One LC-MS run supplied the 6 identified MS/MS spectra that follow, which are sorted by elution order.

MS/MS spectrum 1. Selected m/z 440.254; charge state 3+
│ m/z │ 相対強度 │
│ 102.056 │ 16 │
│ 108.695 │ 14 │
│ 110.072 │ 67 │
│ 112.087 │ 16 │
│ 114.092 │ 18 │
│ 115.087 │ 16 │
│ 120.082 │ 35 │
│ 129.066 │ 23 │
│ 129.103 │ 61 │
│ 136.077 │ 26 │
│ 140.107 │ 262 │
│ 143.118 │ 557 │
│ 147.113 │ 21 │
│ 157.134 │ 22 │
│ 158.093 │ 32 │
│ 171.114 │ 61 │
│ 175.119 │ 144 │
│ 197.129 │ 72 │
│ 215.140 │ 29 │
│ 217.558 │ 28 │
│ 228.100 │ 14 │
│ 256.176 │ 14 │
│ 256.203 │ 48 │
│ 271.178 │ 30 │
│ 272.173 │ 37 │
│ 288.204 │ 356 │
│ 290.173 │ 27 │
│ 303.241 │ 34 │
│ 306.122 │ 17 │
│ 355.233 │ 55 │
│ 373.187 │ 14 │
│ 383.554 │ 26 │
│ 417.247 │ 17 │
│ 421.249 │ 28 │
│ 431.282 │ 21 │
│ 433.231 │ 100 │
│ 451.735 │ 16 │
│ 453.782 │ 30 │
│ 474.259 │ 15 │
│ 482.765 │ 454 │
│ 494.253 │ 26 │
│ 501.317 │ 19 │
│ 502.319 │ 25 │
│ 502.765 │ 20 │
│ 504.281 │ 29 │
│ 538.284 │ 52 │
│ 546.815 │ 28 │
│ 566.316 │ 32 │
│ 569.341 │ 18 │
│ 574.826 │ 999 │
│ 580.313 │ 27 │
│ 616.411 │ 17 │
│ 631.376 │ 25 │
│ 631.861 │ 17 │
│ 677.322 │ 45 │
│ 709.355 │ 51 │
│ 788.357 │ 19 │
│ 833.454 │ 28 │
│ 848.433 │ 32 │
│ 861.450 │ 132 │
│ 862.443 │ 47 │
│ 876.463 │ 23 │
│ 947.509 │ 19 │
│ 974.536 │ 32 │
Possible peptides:
#1 GLK(prop)VREYELR (90%)
Marked peaks: 175.119 -> y1; 288.204 -> y2; 417.247 -> y3; 580.313 -> y4; 709.355 -> y5; 433.231 -> y6^2; 482.765 -> y7^2; 574.826 -> y8^2; 383.554 -> y8^3; 421.249 -> y9^3; 171.114 -> b2; 355.233 -> b3; 158.093 -> y1-NH3; 271.178 -> y2-NH3; 848.433 -> y6-NH3; 566.316 -> y8-NH3^2; 143.118 -> a2; 256.176 -> int(VR); 569.341 -> int(K(prop)VRE); 102.056 -> immonium E; 112.087 -> immonium R-NH3; 136.077 -> immonium Y

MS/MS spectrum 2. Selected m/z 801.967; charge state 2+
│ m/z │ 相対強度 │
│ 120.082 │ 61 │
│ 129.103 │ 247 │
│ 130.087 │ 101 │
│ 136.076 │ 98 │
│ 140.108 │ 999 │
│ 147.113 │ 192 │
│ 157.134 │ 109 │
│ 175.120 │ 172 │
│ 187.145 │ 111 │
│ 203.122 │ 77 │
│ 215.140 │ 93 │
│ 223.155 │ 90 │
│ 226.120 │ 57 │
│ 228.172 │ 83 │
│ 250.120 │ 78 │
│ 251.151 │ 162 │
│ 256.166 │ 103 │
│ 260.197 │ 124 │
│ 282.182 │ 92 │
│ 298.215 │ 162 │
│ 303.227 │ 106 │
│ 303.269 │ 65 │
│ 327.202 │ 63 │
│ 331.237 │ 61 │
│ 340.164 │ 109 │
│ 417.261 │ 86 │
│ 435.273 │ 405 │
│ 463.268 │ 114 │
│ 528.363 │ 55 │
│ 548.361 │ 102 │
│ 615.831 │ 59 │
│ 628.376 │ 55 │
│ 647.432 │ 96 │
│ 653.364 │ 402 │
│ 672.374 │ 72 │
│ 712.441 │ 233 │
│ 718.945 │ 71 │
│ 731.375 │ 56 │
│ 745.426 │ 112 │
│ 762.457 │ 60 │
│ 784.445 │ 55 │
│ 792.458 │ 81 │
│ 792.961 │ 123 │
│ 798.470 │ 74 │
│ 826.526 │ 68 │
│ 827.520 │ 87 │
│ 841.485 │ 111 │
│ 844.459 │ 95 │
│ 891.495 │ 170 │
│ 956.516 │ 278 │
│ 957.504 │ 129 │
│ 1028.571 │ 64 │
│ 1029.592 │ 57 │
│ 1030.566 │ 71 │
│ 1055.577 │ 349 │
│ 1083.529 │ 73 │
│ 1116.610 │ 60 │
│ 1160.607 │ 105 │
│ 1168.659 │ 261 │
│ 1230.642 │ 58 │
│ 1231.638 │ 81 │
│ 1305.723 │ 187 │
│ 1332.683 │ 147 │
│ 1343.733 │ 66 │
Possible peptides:
#1 LK(prop)HLVDEPQNLIK (90%)
Marked peaks: 147.113 -> y1; 260.197 -> y2; 712.441 -> y6; 841.485 -> y7; 956.516 -> y8; 1055.577 -> y9; 1168.659 -> y10; 1305.723 -> y11; 653.364 -> y11^2; 745.426 -> y12^2; 298.215 -> b2; 435.273 -> b3; 548.361 -> b4; 647.432 -> b5; 762.457 -> b6; 891.495 -> b7; 1116.610 -> b9; 1230.642 -> b10; 615.831 -> b10^2; 1343.733 -> b11; 672.374 -> b11^2; 129.103 -> y1-H2O; 130.087 -> y1-NH3; 417.261 -> b3-H2O; 792.961 -> precursor-H2O^2; 223.155 -> int(HL-CO); 226.120 -> int(PQ); 251.151 -> int(HL); 340.164 -> int(PQN); 1231.638 -> b10 iso1

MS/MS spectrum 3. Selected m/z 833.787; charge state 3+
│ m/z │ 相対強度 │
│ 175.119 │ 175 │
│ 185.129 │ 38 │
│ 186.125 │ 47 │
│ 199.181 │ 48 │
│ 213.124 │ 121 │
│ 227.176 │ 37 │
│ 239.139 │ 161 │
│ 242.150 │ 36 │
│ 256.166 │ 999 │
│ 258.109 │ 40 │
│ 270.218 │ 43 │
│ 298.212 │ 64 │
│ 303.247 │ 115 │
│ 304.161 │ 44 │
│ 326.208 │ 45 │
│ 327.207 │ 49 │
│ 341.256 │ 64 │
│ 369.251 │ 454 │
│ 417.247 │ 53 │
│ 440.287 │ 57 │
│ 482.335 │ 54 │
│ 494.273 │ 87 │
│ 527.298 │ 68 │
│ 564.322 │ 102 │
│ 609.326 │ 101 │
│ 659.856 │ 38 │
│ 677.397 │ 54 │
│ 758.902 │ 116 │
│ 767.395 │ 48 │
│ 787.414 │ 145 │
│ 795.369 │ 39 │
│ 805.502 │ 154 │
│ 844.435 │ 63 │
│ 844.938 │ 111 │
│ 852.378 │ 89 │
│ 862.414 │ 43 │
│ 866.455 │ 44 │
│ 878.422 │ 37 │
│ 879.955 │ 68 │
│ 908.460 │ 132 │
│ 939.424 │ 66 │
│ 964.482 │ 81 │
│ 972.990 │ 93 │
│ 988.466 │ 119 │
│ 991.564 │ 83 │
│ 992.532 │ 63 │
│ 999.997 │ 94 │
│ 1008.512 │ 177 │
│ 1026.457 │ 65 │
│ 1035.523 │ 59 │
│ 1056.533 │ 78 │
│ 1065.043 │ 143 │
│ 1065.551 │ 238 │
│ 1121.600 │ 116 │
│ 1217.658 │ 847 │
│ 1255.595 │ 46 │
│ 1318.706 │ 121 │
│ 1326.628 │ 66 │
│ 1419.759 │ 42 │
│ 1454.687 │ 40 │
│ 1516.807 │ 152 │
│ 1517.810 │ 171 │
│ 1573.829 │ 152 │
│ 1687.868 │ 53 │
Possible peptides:
#1 AK(prop)IIAEGANGPTTPEADKIFLER isolated at M+2 (90%)
Marked peaks: 175.119 -> y1; 304.161 -> y2; 417.247 -> y3; 564.322 -> y4; 677.397 -> y5; 805.502 -> y6; 991.564 -> y8; 1217.658 -> y10; 609.326 -> y10^2; 1318.706 -> y11; 659.856 -> y11^2; 1419.759 -> y12; 1516.807 -> y13; 758.902 -> y13^2; 1573.829 -> y14; 787.414 -> y14^2; 1687.868 -> y15; 844.435 -> y15^2; 879.955 -> y16^2; 908.460 -> y17^2; 972.990 -> y18^2; 1008.512 -> y19^2; 1065.043 -> y20^2; 1121.600 -> y21^2; 256.166 -> b2; 369.251 -> b3; 185.129 -> b3^2; 482.335 -> b4; 964.482 -> y18-NH3^2; 999.997 -> y19-NH3^2; 1056.533 -> y20-NH3^2; 239.139 -> b2-NH3; 341.256 -> a3; 199.181 -> int(II-CO); 227.176 -> int(II); 258.109 -> int(AEG); 270.218 -> int(K(prop)I-CO); 298.212 -> int(K(prop)I); 844.938 -> y15^2 iso1; 1065.551 -> y20^2 iso1; 1517.810 -> y13 iso1

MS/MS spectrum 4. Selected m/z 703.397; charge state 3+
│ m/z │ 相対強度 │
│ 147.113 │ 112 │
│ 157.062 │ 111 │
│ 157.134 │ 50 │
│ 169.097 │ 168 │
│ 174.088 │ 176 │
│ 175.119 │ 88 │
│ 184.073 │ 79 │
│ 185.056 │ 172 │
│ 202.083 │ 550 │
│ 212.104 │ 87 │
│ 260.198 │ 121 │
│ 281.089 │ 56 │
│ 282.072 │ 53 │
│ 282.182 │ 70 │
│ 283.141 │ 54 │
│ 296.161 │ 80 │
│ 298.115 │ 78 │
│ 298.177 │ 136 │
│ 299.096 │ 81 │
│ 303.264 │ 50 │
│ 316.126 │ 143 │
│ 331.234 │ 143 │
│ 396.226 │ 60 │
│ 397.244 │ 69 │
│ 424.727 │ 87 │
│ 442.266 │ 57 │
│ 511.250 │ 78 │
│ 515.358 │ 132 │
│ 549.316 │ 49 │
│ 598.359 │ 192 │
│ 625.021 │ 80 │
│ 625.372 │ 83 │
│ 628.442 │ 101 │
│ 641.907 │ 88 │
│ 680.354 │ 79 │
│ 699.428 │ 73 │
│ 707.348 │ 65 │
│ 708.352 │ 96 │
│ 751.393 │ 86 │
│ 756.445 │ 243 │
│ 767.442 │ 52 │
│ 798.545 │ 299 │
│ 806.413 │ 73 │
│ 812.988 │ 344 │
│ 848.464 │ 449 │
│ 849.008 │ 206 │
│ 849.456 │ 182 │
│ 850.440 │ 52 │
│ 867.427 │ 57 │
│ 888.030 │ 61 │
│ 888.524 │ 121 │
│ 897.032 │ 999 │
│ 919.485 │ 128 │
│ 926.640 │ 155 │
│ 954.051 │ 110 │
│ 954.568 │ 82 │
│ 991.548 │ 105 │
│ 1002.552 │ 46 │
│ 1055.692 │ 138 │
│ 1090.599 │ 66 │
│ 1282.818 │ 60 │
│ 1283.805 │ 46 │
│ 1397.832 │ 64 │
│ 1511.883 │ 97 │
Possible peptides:
#1 NSNPALNDNLEKGLLK(prop)ALK (90%)
Marked peaks: 147.113 -> y1; 260.198 -> y2; 331.234 -> y3; 515.358 -> y4; 628.442 -> y5; 798.545 -> y7; 926.640 -> y8; 1055.692 -> y9; 1282.818 -> y11; 641.907 -> y11^2; 1397.832 -> y12; 699.428 -> y12^2; 1511.883 -> y13; 756.445 -> y13^2; 812.988 -> y14^2; 897.032 -> y16^2; 598.359 -> y16^3; 954.051 -> y17^2; 202.083 -> b2; 316.126 -> b3; 888.030 -> y16-H2O^2; 888.524 -> y16-NH3^2; 184.073 -> b2-H2O; 185.056 -> b2-NH3; 298.115 -> b3-H2O; 299.096 -> b3-NH3; 174.088 -> a2; 169.097 -> int(PA); 212.104 -> int(NP); 282.182 -> int(PAL); 283.141 -> int(NPA); 396.226 -> int(NPAL); 511.250 -> int(PALND)

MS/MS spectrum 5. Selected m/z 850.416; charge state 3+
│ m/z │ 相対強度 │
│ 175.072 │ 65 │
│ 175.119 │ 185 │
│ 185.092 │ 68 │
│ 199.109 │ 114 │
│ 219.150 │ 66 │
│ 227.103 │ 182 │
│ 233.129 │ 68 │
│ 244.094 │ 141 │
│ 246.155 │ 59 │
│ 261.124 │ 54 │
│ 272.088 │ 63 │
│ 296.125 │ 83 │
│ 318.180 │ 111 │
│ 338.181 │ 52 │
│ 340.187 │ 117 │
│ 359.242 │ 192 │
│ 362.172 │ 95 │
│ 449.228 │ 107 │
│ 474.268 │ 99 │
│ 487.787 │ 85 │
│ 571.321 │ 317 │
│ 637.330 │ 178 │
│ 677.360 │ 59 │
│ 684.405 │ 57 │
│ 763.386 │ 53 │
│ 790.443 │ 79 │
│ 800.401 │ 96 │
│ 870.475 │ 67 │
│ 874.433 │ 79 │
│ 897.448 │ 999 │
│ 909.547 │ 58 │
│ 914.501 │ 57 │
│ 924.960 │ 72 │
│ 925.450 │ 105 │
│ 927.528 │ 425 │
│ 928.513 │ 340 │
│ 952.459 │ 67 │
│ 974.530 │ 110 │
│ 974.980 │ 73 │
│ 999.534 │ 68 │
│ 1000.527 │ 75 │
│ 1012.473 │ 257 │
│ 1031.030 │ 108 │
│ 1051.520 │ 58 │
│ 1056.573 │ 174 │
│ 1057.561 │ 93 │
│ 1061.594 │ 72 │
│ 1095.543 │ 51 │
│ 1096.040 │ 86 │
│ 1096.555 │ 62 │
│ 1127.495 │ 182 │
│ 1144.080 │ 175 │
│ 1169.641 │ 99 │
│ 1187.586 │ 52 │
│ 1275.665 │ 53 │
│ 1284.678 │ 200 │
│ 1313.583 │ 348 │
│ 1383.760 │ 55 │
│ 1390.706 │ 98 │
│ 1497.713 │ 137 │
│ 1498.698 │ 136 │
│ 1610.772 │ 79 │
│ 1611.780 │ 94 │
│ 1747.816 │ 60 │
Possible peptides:
#1 SSSPELVTHLK(prop)WDDPYYDIAR isolated at M+1 (90%)
Marked peaks: 175.119 -> y1; 246.155 -> y2; 359.242 -> y3; 474.268 -> y4; 637.330 -> y5; 800.401 -> y6; 897.448 -> y7; 449.228 -> y7^2; 1012.473 -> y8; 1127.495 -> y9; 1313.583 -> y10; 1497.713 -> y11; 1610.772 -> y12; 1747.816 -> y13; 874.433 -> y13^2; 924.960 -> y14^2; 1031.030 -> y16^2; 1095.543 -> y17^2; 1144.080 -> y18^2; 175.072 -> b2; 1187.586 -> b20^2; 244.094 -> b3-H2O; 185.092 -> int(SP); 199.109 -> int(PE-CO); 227.103 -> int(PE); 233.129 -> int(PY-CO); 261.124 -> int(PY); 338.181 -> int(VTH); 340.187 -> int(PEL); 677.360 -> int(PELVTH); 1096.040 -> y17^2 iso1; 1611.780 -> y12 iso1

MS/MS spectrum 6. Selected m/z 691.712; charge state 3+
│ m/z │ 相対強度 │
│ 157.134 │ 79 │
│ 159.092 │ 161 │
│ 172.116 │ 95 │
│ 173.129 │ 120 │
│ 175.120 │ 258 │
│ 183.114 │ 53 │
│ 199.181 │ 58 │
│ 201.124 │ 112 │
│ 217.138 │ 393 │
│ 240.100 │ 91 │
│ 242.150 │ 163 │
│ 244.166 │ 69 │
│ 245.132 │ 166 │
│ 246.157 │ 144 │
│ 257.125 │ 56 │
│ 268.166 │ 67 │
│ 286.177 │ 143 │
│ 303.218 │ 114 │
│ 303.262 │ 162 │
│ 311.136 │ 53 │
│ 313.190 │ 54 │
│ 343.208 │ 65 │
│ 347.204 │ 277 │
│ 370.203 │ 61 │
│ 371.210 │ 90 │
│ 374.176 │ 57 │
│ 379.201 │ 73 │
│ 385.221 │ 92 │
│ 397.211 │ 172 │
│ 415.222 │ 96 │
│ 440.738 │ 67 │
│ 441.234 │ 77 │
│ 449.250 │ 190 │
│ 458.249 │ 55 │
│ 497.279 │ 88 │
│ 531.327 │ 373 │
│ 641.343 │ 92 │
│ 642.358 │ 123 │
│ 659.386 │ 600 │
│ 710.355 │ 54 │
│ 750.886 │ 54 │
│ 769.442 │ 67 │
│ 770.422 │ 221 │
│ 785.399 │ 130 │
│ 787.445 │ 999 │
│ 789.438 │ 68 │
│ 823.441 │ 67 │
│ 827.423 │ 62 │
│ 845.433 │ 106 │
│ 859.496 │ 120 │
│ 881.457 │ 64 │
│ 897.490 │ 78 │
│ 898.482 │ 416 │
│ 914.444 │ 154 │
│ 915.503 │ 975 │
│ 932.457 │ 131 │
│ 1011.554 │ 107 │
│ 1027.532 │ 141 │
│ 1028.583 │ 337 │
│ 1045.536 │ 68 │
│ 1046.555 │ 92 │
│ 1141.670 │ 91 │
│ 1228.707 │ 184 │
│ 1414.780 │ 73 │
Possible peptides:
#1 MLETK(prop)WSLLQQQK(prop)TAR (90%)
Marked peaks: 175.120 -> y1; 246.157 -> y2; 347.204 -> y3; 531.327 -> y4; 659.386 -> y5; 787.445 -> y6; 915.503 -> y7; 458.249 -> y7^2; 1028.583 -> y8; 1141.670 -> y9; 1228.707 -> y10; 1414.780 -> y11; 245.132 -> b2; 374.176 -> b3; 845.433 -> b6; 932.457 -> b7; 1045.536 -> b8; 642.358 -> y5-NH3; 769.442 -> y6-H2O; 770.422 -> y6-NH3; 385.221 -> y6-H2O^2; 897.490 -> y7-H2O; 898.482 -> y7-NH3; 449.250 -> y7-H2O^2; 1011.554 -> y8-NH3; 827.423 -> b6-H2O; 914.444 -> b7-H2O; 1027.532 -> b8-H2O; 217.138 -> a2; 173.129 -> int(SL-CO); 183.114 -> int(SL-H2O); 201.124 -> int(SL); 242.150 -> int(LQ); 257.125 -> int(QQ); 268.166 -> int(TK(prop)-H2O); 286.177 -> int(TK(prop)); 313.190 -> int(QK(prop)); 371.210 -> int(K(prop)W); 397.211 -> int(ETK(prop)-H2O); 415.222 -> int(ETK(prop)); 159.092 -> immonium W

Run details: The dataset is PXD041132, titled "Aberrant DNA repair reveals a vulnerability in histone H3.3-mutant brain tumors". Species sampled: Homo sapiens. Sample conditions: strain: U2OS; material: cells (histone gel bands from total extract). Protein digestion was performed with trypsin. Fragmentation by HCD; spectra measured on Q Exactive HF.